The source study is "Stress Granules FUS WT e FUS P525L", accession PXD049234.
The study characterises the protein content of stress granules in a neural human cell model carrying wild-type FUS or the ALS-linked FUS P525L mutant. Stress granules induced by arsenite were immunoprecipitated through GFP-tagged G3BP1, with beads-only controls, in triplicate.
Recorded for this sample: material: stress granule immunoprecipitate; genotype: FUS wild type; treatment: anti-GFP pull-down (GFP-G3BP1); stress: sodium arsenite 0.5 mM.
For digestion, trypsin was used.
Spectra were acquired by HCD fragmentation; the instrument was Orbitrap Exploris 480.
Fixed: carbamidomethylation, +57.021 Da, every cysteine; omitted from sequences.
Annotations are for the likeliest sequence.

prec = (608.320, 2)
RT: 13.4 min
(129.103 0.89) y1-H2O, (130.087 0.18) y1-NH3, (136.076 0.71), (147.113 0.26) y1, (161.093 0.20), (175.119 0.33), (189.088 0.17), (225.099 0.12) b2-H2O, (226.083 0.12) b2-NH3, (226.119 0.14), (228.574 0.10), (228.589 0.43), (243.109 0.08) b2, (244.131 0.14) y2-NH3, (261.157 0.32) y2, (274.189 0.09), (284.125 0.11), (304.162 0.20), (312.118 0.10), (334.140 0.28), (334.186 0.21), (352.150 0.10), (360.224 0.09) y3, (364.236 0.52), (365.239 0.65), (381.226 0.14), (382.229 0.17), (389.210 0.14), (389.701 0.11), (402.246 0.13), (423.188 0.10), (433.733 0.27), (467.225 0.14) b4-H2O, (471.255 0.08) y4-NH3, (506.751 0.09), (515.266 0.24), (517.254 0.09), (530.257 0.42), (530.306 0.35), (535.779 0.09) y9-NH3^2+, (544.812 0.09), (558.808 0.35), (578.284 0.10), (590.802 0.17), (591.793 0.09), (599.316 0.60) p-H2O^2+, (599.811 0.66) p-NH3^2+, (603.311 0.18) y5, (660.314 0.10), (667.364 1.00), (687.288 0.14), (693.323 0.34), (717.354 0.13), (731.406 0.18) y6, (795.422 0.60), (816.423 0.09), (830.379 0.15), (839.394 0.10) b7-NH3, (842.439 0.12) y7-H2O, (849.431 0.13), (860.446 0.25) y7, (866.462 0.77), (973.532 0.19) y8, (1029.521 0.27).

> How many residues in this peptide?
It contains 10 residues.

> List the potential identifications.
QNLEKDQVNK
Estimated confidence: 99%
Probably mixed in: TSYAQHQQVR/2 at m/z 609.30, with y1 175.119, b2 189.088, y2 274.189, b3 352.150, y3 402.246, b4 423.188, y4 530.306, y5 667.364, y6 795.422, y7 866.462, y8 1029.521